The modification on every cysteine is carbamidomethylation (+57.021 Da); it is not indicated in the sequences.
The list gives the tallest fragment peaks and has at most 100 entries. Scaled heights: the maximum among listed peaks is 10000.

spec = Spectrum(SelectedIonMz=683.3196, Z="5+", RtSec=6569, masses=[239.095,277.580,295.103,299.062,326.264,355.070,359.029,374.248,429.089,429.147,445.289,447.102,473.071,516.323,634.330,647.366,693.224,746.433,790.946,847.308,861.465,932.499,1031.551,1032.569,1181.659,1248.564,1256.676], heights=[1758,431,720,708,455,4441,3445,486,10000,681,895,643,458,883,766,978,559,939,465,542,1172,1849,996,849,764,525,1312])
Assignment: VSCADCPTPYSKDIEM[Oxidation]ASQPQVADVMAAAKR, 90%
Mods: oxidation on M16
Formula: C141H230N40O50S4
Theoretical neutral mass: 3411.5567 Da
Matched intensity: 27%
Bond coverage: 10 of 30
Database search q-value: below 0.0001
Species: Leishmania tarentolae
Neutral mass: 3411.562 Da
Peak labels: y3+ 374.248, y4+ 445.289, y5+ 516.323, y6+ 647.366, y7+ 746.433, y8+ 861.465, y9+ 932.499, y10+ 1031.551, y12+ 1256.676, b6+ 693.224

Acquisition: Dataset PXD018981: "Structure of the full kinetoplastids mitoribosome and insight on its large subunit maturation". Species listed for the study: Leishmania tarentolae and Trypanosoma cruzi cruzi. Proteins were subjected to digestion with trypsin. The experiment used Q Exactive as its mass spectrometer.